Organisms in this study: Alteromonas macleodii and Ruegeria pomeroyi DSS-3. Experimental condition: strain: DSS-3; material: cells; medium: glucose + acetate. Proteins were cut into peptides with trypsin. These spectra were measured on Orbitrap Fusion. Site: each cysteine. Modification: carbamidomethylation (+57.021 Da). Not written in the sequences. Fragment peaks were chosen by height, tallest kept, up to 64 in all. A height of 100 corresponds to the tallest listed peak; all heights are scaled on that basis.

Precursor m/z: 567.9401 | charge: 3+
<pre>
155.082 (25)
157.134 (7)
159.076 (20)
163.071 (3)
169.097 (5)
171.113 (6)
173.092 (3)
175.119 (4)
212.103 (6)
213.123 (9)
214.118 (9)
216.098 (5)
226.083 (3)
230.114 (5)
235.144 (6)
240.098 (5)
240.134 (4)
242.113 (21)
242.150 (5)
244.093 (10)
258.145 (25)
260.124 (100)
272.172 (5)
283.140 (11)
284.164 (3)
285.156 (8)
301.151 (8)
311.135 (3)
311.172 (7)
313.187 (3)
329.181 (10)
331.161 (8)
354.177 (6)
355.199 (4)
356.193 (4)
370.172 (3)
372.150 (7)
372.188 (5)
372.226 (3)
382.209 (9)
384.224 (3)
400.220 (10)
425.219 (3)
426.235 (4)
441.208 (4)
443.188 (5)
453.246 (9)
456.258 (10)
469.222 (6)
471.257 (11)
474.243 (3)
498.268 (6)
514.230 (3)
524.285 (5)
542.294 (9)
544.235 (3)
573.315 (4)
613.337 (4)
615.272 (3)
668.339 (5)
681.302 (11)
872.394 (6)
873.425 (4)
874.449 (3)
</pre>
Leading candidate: SAVAAAAASQTANEQAPGS, 99%
Elemental formula: C68H112N22O29; Calculated mass: 1700.7966 Da; Matched intensity: 73%; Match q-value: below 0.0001; Protein: Mechanosensitive ion channel family protein (SPO1871, Q5LS97); Precursor neutral mass: 1700.798 Da; Order not shown by the fragments: S1-A2, A8-Q15, G18-S19
Annotation:
- y2, 163.071
- y3, 260.124
- y4, 331.161
- b2, 159.076
- b3, 258.145
- b4, 329.181
- b5, 400.220
- b6, 471.257
- b7, 542.294
- y3-H2O, 242.113
- y5-H2O, 441.208
- b3-H2O, 240.134
- b4-H2O, 311.172
- b5-H2O, 382.209
- b6-H2O, 453.246
- b7-H2O, 524.285
- a5, 372.226
- internal-PG, 155.082
- internal-AP, 169.097
- internal-AV, 171.113
- internal-TA, 173.092
- internal-QT-H2O, 212.103
- internal-AAA, 214.118
- internal-SQ, 216.098
- internal-NE-H2O, 226.083
- internal-QT, 230.114
- internal-AVA, 242.150
- internal-NE, 244.093
- internal-QTA-H2O, 283.140
- internal-AAAA, 285.156
- internal-QTA, 301.151
- internal-AVAA, 313.187
- internal-QAPG, 354.177
- internal-NEQ, 372.150
- internal-ANEQ, 443.188
Probably mixed in: ARLDPDMYR/2 at m/z 568.78, with y1 175.119, b4 456.258, y3 469.222, b6 668.339, y5 681.302